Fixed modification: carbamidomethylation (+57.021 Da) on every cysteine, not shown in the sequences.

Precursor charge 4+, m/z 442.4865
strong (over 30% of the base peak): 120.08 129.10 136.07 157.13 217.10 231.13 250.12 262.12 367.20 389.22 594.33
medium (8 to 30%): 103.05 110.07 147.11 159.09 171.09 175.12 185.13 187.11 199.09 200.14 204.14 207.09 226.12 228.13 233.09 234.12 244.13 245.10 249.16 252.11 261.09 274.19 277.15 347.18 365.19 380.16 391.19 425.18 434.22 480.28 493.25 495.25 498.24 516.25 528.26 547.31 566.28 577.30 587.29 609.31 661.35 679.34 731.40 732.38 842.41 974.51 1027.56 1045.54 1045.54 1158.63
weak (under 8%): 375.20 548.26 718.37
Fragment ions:
147.11 y1
204.14 y2
367.20 y3
480.28 y4
594.33 y5
974.51 y8
1045.54 y9
1158.63 y10
661.35 y11^2
718.37 y12^2
185.13 b2
609.31 b5
129.10 y1-H2O
187.11 y2-NH3
577.30 y5-NH3
157.13 a2
528.26 internal HNLY
110.07 immonium H
120.08 immonium F
136.07 immonium Y
Top candidate: AIFNYIADKHNLYGK
Probability correct: 0.99
Modified residues: none
Chemical formula: C83H123N21O22
Calculated mass: 1765.9152 Da
Intensity explained: 41%
From protein: Glutathione S-transferase Yc (Q08862)
Position in protein: 70-84
Species: Oryctolagus cuniculus
Neutral mass: 1765.917 Da

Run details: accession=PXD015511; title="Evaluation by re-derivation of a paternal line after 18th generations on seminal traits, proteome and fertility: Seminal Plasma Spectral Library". The analysed material came from Oryctolagus cuniculus. Experimental condition: strain: paternal line R; material: seminal plasma; extract: 1D SDS-PAGE gel slices, in-gel trypsin digest. Cleaved with trypsin. Data acquired on TripleTOF 5600.